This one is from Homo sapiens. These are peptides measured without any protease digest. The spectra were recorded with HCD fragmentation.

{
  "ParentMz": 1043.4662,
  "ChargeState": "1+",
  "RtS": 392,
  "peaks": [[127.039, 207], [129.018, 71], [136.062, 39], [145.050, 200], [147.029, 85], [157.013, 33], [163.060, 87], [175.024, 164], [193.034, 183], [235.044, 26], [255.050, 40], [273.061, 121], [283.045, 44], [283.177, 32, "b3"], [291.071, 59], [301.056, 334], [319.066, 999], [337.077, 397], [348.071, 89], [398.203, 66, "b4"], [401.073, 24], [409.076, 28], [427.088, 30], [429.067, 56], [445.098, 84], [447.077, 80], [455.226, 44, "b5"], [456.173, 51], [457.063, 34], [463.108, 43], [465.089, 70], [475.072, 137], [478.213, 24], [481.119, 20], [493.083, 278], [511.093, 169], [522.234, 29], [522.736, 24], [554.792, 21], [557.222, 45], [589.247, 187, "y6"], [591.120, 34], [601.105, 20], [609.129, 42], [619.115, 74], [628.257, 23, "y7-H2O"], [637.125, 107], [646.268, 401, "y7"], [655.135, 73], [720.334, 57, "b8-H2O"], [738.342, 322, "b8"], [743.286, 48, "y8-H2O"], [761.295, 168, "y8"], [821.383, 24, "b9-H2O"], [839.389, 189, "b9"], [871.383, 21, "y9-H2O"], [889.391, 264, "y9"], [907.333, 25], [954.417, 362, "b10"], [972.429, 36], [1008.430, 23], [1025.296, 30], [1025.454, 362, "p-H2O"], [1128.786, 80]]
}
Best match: GPKDGPGETDA
Conf.: 99%
Alternative assignments: none
PTMs: none; Formula: C42H66N12O19; Theoretical neutral mass: 1042.4567 Da; Intensity explained: 34%; Bonds covered: 7 of 10; Source protein: Glutaminase kidney isoform, mitochondrial (GLS, O94925); Species: Homo sapiens; Precursor neutral mass: 1042.459 Da; Residues whose order the peaks leave open: G1-P2, P6-E8